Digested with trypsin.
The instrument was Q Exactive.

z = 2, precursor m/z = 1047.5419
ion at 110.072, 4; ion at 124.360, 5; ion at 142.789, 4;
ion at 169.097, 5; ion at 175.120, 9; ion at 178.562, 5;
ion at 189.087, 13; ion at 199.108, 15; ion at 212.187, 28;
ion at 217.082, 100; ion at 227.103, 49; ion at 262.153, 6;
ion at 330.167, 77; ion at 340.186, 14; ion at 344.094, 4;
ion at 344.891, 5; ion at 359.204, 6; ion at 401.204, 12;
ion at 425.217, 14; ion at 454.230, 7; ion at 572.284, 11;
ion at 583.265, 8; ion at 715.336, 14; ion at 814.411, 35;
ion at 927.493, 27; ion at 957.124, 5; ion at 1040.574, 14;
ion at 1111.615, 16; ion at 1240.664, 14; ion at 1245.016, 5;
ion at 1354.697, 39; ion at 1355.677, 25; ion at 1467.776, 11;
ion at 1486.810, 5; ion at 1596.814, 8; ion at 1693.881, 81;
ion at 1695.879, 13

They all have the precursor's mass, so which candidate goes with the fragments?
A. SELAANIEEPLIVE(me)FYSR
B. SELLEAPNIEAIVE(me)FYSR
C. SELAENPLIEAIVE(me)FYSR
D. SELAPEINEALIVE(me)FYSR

Pick D, SELAPEINEALIVE(me)FYSR. b and y ions with a match: 12 for A, 11 for B, 12 for C and 17 for D.

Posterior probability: 0.90
Explained peaks:
169.097 internal AP
175.120 y1
189.087 a2
199.108 internal PE-CO
217.082 b2
227.103 internal PE
262.153 y2
330.167 b3
340.186 internal PEI
401.204 b4
425.217 y3
454.230 internal PEIN
572.284 y4
715.336 y5
814.411 y6
927.493 y7
1040.574 y8
1111.615 y9
1240.664 y10
1354.697 y11
1467.776 y12
1596.814 y13
1693.881 y14